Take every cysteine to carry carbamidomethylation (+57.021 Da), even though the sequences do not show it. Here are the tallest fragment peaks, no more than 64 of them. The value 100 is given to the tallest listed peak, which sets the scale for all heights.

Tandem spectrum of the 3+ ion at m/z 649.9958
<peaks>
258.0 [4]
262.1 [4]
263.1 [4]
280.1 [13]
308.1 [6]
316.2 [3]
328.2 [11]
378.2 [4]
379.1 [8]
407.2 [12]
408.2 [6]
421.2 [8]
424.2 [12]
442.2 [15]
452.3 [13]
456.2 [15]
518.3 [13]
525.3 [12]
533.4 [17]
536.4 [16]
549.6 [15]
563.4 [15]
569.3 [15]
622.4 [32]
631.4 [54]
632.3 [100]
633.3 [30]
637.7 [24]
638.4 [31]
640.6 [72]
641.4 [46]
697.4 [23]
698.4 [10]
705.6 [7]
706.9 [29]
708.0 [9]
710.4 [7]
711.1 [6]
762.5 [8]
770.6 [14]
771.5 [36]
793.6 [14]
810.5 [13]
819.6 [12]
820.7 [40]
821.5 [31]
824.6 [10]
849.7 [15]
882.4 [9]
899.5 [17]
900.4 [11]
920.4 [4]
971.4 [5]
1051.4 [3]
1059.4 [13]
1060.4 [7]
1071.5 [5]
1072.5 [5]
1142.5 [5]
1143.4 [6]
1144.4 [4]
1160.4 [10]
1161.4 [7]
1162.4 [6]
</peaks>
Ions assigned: 442.2: y3 | 525.3: y8²⁺ | 638.4: y10²⁺ | 706.9: y11²⁺ | 771.5: y12²⁺ | 820.7: y13²⁺ | 308.1: b2 | 407.2: b3 | 536.4: b4 | 899.5: b7 | 1059.4: b8 | 1160.4: b9 | 697.4: b11²⁺ | 882.4: b14²⁺ | 424.2: y3-H2O | 762.5: y12-H2O²⁺ | 518.3: b4-H2O | 1142.5: b9-H2O | 793.6: b13-H2O²⁺ | 280.1: a2 | 379.1: a3 | 328.2: y2-NH3 or b5-H2O²⁺ | 900.4: b7 iso1 | 1060.4: b8 iso1 | 1161.4: b9 iso1
ID: CFVEHILCTK(+8.01)PLPCR(+10.01), probability 0.99
PTMs: a heavy SILAC label on K10 and a heavy SILAC label on R15
Calculated monoisotopic mass: 1946.9648 Da
Precursor mass error: +0.4 ppm
Cleavages seen: 10 of 14
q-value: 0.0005
Protein: Nuclear pore complex protein Nup88 (NUP88, Q99567)
Observed mass: 1946.966 Da
Order taken from the database: C1-F2, K10-P11, P13-C14

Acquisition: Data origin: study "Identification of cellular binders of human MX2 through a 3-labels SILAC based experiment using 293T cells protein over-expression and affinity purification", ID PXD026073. The sample comes from Homo sapiens. Experimental condition: strain: 293T; material: cell lysate; extract: streptavidin affinity purification. Peptides were produced with trypsin as the protease. Source instrument: LTQ Orbitrap Velos. MS2 resolution: low (0.5 m/z tolerance).